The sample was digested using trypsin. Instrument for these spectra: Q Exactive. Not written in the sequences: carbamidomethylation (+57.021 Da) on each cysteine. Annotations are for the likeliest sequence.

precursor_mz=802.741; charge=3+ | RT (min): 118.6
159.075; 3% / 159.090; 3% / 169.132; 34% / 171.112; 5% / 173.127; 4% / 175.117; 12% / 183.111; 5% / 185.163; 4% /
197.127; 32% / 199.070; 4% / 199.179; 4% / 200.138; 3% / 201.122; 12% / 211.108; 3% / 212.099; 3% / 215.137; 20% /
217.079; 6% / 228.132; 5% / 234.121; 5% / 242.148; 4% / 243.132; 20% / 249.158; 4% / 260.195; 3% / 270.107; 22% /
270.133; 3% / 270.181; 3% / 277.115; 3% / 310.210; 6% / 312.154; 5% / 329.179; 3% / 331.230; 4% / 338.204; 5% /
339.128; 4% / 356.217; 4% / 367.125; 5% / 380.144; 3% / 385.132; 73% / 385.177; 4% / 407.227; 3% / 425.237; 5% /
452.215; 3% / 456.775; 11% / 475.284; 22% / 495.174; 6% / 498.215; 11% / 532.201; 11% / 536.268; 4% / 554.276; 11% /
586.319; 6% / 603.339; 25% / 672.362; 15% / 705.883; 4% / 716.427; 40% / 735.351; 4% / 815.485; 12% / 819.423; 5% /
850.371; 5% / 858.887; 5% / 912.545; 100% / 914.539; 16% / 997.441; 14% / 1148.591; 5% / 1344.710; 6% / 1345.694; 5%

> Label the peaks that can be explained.
m/z 159.08: int. SA
m/z 169.13: int. PV-CO
m/z 197.13: int. PV
m/z 199.07: int. SE-H2O
m/z 201.12: y4-NH3²⁺
m/z 215.14: a2
m/z 217.08: int. SE
m/z 242.15: int. IQ
m/z 243.13: b2
m/z 260.20: y2
m/z 270.11: int. PGD
m/z 310.21: int. LPV
m/z 329.18: int. GSAL
m/z 331.23: y3
m/z 338.20: b3-H2O
m/z 356.22: b3
m/z 380.14: int. SEY
m/z 385.13: int. PGDD
m/z 425.24: b4-H2O
m/z 456.78: y9²⁺
m/z 475.28: y5
m/z 498.22: int. PGDDL
m/z 554.28: b5-H2O
m/z 586.32: y6-NH3
m/z 603.34: y6
m/z 716.43: y7
m/z 735.35: b6
m/z 815.49: y8
m/z 850.37: b7
m/z 912.55: y9
m/z 997.44: b8

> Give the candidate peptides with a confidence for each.
ELLSEYDFPGDDLPVIQGSALK
Confidence: 99%

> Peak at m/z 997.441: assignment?
The peak at m/z 997.441 is the ion b8, which here means the first 8 residues (ELLSEYDF), charge 1+.

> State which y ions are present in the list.
y2, y3, y5, y6, y7, y8 and y9.